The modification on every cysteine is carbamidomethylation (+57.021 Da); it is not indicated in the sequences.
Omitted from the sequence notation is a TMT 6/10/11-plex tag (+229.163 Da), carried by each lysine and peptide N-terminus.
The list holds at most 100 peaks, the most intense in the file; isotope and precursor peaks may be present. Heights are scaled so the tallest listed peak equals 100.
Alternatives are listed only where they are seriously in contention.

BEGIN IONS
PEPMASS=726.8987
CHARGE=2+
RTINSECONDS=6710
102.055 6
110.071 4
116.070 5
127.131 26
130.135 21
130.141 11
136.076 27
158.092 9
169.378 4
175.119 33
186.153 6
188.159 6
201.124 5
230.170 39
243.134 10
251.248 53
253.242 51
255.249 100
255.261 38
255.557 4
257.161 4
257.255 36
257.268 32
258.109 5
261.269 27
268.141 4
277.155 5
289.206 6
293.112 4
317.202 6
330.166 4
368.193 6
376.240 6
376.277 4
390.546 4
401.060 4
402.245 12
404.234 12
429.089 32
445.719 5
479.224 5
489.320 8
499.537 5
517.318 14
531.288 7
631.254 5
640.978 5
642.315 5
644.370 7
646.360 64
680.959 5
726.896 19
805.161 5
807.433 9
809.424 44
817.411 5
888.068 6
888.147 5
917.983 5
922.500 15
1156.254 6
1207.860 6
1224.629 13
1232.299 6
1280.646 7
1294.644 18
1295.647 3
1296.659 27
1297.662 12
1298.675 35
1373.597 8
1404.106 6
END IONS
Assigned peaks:
b4 646.360
b5 809.424
cleaved tag 230.170
y1 175.119
Imm-Y 136.076
reporter ion 127.131
reporter ion 130.135
p^2 726.896
b6 922.500
b3 517.318
y3 402.245
b2 404.234
reporter ion 130.141
y6 807.433
y1-NH3 158.092
a3 489.320
y5 644.370
y4 531.288
a2 376.240
b1 317.202
Imm-E 102.055
a1 289.206
y2-NH3 257.161
SLE internal 330.166
Candidates, best first: {"SSLEYLEQVR": "secure, 99%"}
PTMs: only the fixed ones
Mass error: +0.4 ppm
Bond coverage: 8 of 9
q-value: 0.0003
Neutral mass: 1451.783 Da
Stretches of unproven order: Q8-V9

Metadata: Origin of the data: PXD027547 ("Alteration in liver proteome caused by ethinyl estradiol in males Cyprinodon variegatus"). The sample was sourced from Cyprinodon variegatus. Recorded for this sample: run type: fraction series; material: liver; sex: male; TMT mix: 5 ethinyl estradiol 100 ng/L pools and 5 solvent control (DMSO) pools; time: 7 days exposure. Protein digestion was performed with trypsin. The mass spectrometer used for acquisition was LTQ Orbitrap Elite.